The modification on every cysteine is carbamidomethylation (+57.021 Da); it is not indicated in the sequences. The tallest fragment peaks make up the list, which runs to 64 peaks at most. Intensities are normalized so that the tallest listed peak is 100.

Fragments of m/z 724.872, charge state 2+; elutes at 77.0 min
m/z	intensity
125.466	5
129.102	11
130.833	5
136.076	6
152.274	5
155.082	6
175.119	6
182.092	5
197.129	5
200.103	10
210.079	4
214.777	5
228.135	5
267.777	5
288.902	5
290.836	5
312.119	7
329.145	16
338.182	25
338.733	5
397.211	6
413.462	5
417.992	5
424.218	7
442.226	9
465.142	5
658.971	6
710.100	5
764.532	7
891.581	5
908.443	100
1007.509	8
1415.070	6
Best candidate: QAELVPATVSDYR
Certainty: 0.99
Other possibilities: none found
Explained intensity: 64%; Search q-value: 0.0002; From protein: Small subunit processome component 20 homolog (Utp20, Q5XG71); Location: 681-693; Order not shown by the fragments: Q1-A2, P6-D11
Peaks accounted for:
| m/z | ion |
|---|---|
| 136.076 | immonium Y |
| 175.119 | y1 |
| 182.092 | b2-18 |
| 197.129 | int VP |
| 200.103 | b2 |
| 312.119 | b3-17 |
| 329.145 | b3 |
| 338.182 | y2 |
| 424.218 | b4-18 |
| 442.226 | b4 |
| 908.443 | y8 |
| 1007.509 | y9 |

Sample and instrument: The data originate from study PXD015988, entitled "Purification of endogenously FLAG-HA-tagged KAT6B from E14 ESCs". Sample: Mus musculus. Recorded for this sample: strain: E14 embryonic stem cells; material: nuclear extract; genotype: endogenous N-terminal FLAG-HA-tagged Kat6b; treatment: FLAG affinity purification, bait KAT6B; extract: anti-FLAG pull-down eluate, in-gel trypsin digest. The protease here was trypsin. Note that the data were acquired on Orbitrap Fusion Lumos with HCD fragmentation.